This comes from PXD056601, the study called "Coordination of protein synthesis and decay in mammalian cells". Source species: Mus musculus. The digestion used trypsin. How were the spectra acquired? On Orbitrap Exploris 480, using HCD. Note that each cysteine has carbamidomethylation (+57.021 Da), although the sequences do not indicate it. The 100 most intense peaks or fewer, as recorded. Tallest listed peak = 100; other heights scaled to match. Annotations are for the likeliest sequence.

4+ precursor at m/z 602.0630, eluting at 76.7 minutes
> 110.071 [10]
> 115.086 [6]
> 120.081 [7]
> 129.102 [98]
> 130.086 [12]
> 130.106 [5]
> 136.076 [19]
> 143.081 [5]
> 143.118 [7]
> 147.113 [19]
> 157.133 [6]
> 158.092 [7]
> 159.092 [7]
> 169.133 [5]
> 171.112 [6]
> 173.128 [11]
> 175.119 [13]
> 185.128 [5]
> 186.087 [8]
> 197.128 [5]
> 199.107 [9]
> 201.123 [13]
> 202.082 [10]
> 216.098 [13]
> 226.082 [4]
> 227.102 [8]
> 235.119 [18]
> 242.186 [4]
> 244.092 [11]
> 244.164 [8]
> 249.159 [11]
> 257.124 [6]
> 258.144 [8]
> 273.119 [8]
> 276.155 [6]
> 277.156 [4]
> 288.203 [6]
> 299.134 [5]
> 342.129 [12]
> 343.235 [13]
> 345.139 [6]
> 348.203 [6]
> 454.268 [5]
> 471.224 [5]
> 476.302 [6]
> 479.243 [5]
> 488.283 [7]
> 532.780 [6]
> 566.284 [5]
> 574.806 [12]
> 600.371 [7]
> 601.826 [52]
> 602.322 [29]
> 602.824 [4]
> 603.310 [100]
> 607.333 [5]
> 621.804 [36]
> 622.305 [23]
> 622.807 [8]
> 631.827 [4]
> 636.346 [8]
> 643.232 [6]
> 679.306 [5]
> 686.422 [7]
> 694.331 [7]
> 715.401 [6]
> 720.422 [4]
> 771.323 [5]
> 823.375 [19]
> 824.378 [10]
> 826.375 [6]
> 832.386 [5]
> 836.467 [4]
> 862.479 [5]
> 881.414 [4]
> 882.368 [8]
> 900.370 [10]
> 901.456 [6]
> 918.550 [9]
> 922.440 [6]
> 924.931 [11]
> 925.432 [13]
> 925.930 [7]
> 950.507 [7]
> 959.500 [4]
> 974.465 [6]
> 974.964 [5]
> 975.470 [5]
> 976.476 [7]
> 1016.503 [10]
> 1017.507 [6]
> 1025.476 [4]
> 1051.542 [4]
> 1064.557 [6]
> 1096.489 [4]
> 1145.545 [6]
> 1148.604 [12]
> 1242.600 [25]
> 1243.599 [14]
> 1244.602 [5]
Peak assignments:
mz,ion
147.113,y_1
343.235,y_3
600.371,y_5
715.401,y_6
1016.503,y_8
1145.545,y_9
1242.600,y_10
621.804,y_10^2+
242.186,b_2
476.302,b_4
720.422,b_6
1064.557,b_9
532.780,b_9^2+
129.102,y_1-18
130.086,y_1-17
454.268,y_4-18
1025.476,y_17-17^2+
342.129,int PED
345.139,int SQE
348.203,int PHL
479.243,int PHLM
643.232,int PEDWD
694.331,int PHLMSQ
110.071,immonium H
159.092,immonium W
130.106,y_1-18 iso1
622.305,y_10^2+ iso1
622.807,y_10^2+ iso2
1017.507,y_8 iso1
1243.599,y_10 iso1
1244.602,y_10 iso2
Top hit: IKPHLMSQEVPEDWDKQ[Deamidated]PVK
ID confidence: 0.95
Molecular formula: C108H169N27O33S | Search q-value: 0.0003 | Taxon: Mus musculus | Observed mass: 2404.223 Da